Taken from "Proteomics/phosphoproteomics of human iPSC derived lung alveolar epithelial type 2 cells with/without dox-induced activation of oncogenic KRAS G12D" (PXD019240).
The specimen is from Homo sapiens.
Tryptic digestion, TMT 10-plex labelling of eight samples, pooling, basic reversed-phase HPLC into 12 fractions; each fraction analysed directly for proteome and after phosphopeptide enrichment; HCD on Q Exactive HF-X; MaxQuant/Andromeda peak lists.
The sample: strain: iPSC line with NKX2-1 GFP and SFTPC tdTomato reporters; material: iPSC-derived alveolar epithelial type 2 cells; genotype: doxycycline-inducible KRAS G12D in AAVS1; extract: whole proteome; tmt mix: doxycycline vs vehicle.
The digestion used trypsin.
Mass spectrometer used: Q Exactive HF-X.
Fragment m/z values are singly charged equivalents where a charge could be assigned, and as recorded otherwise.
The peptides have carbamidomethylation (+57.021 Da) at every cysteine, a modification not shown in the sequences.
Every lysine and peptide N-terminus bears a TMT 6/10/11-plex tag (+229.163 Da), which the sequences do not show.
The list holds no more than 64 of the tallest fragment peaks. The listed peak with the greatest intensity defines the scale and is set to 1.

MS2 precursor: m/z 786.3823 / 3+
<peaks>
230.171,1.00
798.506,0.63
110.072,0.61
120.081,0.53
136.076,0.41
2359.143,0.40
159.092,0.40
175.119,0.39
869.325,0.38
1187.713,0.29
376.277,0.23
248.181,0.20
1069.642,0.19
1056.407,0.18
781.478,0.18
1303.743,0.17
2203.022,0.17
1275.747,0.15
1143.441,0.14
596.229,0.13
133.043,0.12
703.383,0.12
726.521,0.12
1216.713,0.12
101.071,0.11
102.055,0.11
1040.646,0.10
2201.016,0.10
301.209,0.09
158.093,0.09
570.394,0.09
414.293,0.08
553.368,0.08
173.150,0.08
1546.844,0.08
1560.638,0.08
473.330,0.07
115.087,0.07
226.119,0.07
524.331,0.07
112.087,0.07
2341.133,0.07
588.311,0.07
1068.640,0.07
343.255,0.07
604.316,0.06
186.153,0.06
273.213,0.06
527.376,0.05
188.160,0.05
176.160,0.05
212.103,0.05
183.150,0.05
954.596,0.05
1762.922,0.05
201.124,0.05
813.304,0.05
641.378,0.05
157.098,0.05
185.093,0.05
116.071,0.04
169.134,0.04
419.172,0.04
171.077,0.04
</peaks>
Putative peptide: ALRLDVGNFSWGSECCTR (prob. 99%)
Modifications: only the fixed ones
Molecular formula: C97[13C]4H158N29[15N]O31S2
Error: -0.2 ppm
Intensity explained: 47%
Cleavages seen: 9 of 17
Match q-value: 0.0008
Protein match: Small ribosomal subunit protein eS8 (RPS8, P62241)
Protein positions: 57-74
Neutral mass: 2356.125 Da
Residues whose order the peaks leave open: L4-D5, V6-G7, F9-W11, G12-E14, C15-T17
Marked peaks:
102.055	immonium E
112.087	immonium R-NH3
120.081	immonium F
133.043	immonium C(cam)
158.093	y1-NH3
159.092	immonium W
175.119	y1
230.171	tag ion
273.213	a1
301.209	b1
414.293	b2
419.172	y3-NH3
553.368	b3-NH3
570.394	b3
596.229	y4
781.478	b5-NH3
798.506	b5
869.325	y7
954.596	b7
1040.646	a8
1068.640	b8